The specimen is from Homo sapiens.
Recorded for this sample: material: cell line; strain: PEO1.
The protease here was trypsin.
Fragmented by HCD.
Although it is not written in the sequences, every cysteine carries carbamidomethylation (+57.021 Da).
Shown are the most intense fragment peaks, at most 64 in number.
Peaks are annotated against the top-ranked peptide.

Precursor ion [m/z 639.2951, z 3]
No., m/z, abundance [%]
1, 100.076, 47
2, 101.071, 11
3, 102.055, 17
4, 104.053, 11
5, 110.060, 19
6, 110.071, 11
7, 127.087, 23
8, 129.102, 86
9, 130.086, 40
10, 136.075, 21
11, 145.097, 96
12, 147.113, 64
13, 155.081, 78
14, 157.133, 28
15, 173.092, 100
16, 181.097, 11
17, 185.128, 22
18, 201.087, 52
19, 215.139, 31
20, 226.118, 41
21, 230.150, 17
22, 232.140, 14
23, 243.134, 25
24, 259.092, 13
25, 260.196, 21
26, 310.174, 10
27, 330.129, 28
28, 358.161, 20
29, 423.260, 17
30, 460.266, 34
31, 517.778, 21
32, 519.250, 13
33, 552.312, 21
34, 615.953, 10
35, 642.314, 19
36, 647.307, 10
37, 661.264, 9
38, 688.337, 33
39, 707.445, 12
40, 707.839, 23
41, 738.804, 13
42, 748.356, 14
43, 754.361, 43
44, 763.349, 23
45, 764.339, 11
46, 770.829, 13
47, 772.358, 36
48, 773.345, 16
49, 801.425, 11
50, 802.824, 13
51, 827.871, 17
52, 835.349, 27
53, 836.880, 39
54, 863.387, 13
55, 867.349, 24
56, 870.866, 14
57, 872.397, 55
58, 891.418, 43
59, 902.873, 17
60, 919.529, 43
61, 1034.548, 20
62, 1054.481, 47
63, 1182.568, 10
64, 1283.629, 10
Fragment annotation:
102.06	E immonium
104.05	M immonium
110.07	H immonium
129.10	y1-H2O
130.09	y1-NH3
136.08	Y immonium
145.10	a2
147.11	y1
155.08	b2-H2O
173.09	b2
201.09	int AE
226.12	b3-H2O
230.15	int TK
259.09	int EE
260.20	y2
330.13	int AEE
423.26	y3
642.31	y10++
707.84	y11++
738.80	b13-NH3++
754.36	y6
763.35	y12-H2O++
772.36	y12++
827.87	y13-H2O++
836.88	y13++
863.39	y14-H2O++
872.40	y14++
891.42	y7
1054.48	y8
1182.57	y9
1283.63	y10
What it could be:
1) ATAEEMTKYHSDEYIK, probability 0.99
Elemental formula: C83H126N20O30S
Calculated monoisotopic mass: 1914.8669 Da
Precursor error: -1.8 ppm
Bonds covered: 12 of 15
Organism: Homo sapiens
Observed mass: 1914.863 Da
Order not shown by the fragments: A1-T2, S11-E13